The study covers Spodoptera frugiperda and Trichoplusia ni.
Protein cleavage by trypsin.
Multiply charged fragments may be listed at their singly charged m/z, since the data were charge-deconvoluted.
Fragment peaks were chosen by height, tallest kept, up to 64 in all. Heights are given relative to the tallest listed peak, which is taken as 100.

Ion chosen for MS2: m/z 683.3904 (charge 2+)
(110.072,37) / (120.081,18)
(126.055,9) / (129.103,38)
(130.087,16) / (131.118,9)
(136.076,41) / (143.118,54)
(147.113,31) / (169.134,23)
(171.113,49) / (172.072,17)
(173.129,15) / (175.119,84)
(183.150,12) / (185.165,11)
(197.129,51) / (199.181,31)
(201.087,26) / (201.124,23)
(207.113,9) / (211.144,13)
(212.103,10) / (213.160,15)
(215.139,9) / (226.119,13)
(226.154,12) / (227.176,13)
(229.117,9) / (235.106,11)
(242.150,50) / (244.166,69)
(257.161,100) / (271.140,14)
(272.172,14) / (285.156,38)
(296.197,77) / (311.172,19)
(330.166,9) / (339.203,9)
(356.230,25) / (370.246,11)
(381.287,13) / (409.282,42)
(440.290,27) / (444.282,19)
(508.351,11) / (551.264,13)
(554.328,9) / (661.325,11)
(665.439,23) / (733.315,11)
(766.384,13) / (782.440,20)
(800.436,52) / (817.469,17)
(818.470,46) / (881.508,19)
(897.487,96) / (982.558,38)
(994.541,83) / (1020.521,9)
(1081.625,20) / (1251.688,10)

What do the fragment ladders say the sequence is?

The precursor's neutral mass is 1364.766 Da, given m/z 683.3904 and charge 2+.

y ladder, starting at 19.018 for water plus a proton, read from the C-terminus:
y1 147.113: +128.095 = K
y2 244.166: +97.053 = P
y4 440.290: +196.124 = a gap that could be P + V
y5 554.328: +114.038 = N
y7 782.440: +228.112 = a gap that could be D + L/I, or E + V, or M + P
y8 881.508: +99.068 = V
y9 982.558: +101.050 = T
y10 1081.625: +99.067 = V
Spacing between the final y ion and MH+: 284.15 = a gap that could be Q + R

b ladder as read from the N-terminus, with a proton (1.007) as the base:
b 172.072: +171.065 = a gap that could be G + N
b 285.156: +113.084 = L/I

Reading, N- to C-terminus: <171.065>LVTV<228.112>N<196.124>PK (unresolved stretches are given as masses). L is written for L/I.

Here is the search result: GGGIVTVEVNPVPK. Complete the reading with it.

Gap 171.065 -> GGG (171.064)
Gap 228.112 -> EV (228.111)
Gap 196.124 -> PV (196.121)
Whole peptide: calculated 1364.766 Da, measured 1364.766.

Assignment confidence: secure, 99%
Fragment matches:
257.161 → a4
244.166 → y2
129.103 → y1-H2O
982.558 → y9
285.156 → b4
147.113 → y1
440.290 → y4
782.440 → y7
1081.625 → y10
881.508 → y8
172.072 → b3
130.087 → y1-NH3
226.154 → y2-H2O
554.328 → y5